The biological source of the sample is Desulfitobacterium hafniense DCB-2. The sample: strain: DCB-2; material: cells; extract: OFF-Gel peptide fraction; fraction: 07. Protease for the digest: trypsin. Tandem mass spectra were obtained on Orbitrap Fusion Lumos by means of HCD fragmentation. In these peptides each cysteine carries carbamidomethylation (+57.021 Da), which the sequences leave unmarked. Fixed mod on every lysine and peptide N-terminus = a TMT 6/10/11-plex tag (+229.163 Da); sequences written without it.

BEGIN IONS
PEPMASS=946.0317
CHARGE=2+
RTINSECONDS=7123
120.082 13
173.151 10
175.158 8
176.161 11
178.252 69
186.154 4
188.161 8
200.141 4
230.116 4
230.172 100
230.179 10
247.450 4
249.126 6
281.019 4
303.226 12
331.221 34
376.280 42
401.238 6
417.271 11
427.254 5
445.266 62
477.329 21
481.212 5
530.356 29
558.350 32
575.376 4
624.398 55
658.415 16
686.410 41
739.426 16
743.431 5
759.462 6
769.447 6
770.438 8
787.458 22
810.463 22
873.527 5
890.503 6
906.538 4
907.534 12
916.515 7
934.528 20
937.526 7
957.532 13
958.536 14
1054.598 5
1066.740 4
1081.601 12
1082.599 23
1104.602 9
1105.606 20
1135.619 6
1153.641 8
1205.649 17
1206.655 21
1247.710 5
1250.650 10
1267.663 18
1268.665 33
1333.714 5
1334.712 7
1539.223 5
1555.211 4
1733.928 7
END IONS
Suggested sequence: TNLQTFFADFTK [99%]
Modified residues: only the fixed ones
Theoretical neutral mass: 1890.0293 Da
Backbone bonds with an ion: 11 of 11
Species: Desulfitobacterium hafniense
Order not fixed by the main ion series: none
Interpreted peaks:
mz,ion
120.08,imm. F
230.12,int. QT
230.17,whole tag
249.13,int. TF
303.23,a(1)
331.22,b(1)
376.28,y(1)
417.27,a(2)
427.25,b(2)-H2O
445.27,b(2)
477.33,y(2)
481.21,int. FFAD
530.36,a(3)
558.35,b(3)
624.40,y(3)
658.42,a(4)
686.41,b(4)
739.43,y(4)
759.46,a(5)
769.45,b(5)-H2O
770.44,b(5)-NH3
787.46,b(5)
810.46,y(5)
906.54,a(6)
916.52,b(6)-H2O
934.53,b(6)
937.53,precursor-NH3 2+
957.53,y(6)
958.54,y(6) isotope
1081.60,b(7)
1104.60,y(7)
1135.62,b(8)-NH3
1205.65,y(8)
1206.66,y(8) isotope
1267.66,b(9)
1333.71,y(9)
1334.71,y(9) isotope